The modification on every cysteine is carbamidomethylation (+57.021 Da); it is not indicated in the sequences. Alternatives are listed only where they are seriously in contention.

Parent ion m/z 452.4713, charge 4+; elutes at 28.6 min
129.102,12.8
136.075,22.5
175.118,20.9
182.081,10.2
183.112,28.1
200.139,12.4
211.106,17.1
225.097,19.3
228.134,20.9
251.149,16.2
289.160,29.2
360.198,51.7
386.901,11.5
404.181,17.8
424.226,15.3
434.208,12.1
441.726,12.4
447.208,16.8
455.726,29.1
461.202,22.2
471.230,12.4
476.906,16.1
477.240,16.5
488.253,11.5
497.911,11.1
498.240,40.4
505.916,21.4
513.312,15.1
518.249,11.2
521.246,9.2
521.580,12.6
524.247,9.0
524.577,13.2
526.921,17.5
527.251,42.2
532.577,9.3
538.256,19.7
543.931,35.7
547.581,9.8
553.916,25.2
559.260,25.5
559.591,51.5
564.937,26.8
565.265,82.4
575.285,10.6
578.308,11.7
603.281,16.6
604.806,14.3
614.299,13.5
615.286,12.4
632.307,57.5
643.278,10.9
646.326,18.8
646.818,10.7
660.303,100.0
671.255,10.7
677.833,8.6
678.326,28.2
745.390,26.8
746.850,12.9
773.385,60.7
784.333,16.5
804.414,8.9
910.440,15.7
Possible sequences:
1. LNSHM[+15.9949]NALHLGS[+27.9949]QANR | 85%
2. other | 15%
Modified residues: oxidation on M5 and formylation on S12 | Calculated monoisotopic mass: 1805.8591 Da | Precursor error: -1.7 ppm | Cleavages seen: 14 of 15 | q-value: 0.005 | Precursor neutral mass: 1805.856 Da | Order not fixed by the main ion series: N6-A7
Peak annotations: [(175.118, "y1+"), (200.139, "a2+"), (211.106, "b2-NH3+"), (225.097, "SH internal"), (228.134, "b2+"), (251.149, "LH internal"), (289.160, "y2+"), (360.198, "y3+"), (434.208, "b4-H2O+"), (447.208, "y8-NH3++"), (455.726, "y8++"), (471.230, "y4-NH3+"), (488.253, "y4+"), (498.240, "y13+++"), (527.251, "y14+++"), (565.265, "y15+++"), (603.281, "y5+"), (604.806, "y11++"), (643.278, "y6-NH3+"), (646.326, "y12-CH4SO++"), (660.303, "y6+"), (678.326, "y12++"), (746.850, "y13++"), (773.385, "y7+"), (784.333, "b7+"), (910.440, "y8+")]

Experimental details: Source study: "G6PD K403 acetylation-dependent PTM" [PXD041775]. The sample originates from Homo sapiens. Recorded for this sample: strain: HEK293T; material: immunoprecipitated Flag-tagged G6PD (gel band); extract: anti-Flag immunoprecipitation, in-gel tryptic digest. Protease for the digest: trypsin. Acquired on Q Exactive with HCD.